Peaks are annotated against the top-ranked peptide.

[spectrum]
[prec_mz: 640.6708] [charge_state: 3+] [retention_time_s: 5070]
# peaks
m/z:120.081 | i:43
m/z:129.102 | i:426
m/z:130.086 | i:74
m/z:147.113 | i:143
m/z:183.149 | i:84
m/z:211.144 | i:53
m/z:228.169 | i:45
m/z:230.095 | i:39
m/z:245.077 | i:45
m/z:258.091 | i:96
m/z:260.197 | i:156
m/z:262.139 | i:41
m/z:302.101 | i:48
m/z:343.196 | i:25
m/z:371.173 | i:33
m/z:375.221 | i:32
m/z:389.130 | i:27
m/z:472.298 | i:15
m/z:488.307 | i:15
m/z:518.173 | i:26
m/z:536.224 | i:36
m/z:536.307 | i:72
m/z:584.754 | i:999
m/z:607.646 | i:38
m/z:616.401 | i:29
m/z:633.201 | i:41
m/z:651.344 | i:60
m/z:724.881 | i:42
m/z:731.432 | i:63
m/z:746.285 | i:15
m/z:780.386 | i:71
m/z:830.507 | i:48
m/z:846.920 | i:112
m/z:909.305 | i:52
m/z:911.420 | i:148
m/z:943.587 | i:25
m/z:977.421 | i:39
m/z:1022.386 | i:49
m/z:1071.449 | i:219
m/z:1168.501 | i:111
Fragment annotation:
y1: 147.11
y2: 262.14
y3: 375.22
y4: 488.31
y5: 616.40
y6: 731.43
y7: 830.51
y8: 943.59
y8 2+: 472.30
y12 2+: 651.34
y13 2+: 724.88
y15 2+: 846.92
y16 3+: 607.65
b2: 228.17
b3: 343.20
b9: 977.42
y1-H2O: 129.10
y1-NH3: 130.09
y14-H2O 2+: 780.39
b2-NH3: 211.14
imm. F: 120.08
Suggested sequence: VKDEFGDGELVDKILDK
Probability: 0.99
Competing matches: none in contention
Molecular formula: C85H138N20O30
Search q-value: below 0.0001
Measured neutral mass: 1918.991 Da
Residues whose order the peaks leave open: G6-E9
Another precursor seems to contribute: IPC[Carbamidomethyl]MEDFELK, 2+, precursor 641.30. Ions: y2 260.20, b3 371.17, y4 536.31, b6 746.29, y7 911.42, y8 1071.45, y9 1168.50

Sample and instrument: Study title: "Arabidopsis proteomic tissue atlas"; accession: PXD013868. In terms of species, the sample is from Arabidopsis thaliana. The sample: strain: Columbia-0; genotype: wild type. The protein sample was treated with trypsin for digestion. Note that the data were acquired on Q Exactive HF with HCD fragmentation.